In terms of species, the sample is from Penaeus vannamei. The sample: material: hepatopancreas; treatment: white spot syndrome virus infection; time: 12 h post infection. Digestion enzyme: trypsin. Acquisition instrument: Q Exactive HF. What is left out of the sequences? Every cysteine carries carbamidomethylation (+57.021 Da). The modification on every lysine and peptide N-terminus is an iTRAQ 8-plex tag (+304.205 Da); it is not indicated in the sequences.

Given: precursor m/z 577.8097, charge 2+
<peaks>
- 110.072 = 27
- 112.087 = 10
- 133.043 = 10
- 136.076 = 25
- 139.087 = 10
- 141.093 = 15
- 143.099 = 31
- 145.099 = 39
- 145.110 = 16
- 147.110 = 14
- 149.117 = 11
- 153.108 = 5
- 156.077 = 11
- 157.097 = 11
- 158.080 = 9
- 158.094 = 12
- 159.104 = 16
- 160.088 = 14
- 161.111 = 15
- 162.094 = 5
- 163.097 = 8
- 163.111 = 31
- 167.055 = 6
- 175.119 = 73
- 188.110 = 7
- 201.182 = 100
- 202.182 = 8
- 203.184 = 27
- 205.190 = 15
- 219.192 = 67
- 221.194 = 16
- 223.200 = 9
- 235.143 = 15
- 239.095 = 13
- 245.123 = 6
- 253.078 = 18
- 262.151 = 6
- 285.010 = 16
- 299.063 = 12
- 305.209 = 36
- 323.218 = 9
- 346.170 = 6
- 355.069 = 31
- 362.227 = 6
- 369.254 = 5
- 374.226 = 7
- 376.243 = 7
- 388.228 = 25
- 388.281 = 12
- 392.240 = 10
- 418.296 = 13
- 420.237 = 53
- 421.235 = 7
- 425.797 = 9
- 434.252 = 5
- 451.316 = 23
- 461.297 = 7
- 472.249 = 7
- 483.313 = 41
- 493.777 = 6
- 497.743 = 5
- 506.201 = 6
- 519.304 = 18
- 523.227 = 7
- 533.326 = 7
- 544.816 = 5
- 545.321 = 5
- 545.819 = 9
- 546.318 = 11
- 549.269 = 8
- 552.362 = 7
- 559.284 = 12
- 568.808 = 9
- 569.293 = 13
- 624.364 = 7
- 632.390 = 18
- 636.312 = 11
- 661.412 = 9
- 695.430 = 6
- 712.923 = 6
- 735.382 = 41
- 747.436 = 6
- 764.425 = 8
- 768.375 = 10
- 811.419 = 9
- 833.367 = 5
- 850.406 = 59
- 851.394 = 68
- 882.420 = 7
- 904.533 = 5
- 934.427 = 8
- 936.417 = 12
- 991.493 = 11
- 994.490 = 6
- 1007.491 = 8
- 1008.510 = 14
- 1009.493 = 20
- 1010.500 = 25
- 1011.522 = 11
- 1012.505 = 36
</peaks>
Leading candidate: DVICTSR (confidence 95%)
Theoretical neutral mass: 1153.6068 Da
Matched intensity: 21%
Bond coverage: 5 of 6
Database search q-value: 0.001
Order taken from the database: C4-T5
Ions assigned:
175.12	y1
262.15	y2
523.23	y4
636.31	y5
735.38	y6
420.24	b1
519.30	b2
632.39	b3
158.09	y1-NH3
245.12	y2-NH3
346.17	y3-NH3
506.20	y4-NH3
392.24	a1
568.81	precursor-H2O++
569.29	precursor-NH3++
112.09	immonium R-NH3
133.04	immonium C(cam)
305.21	whole tag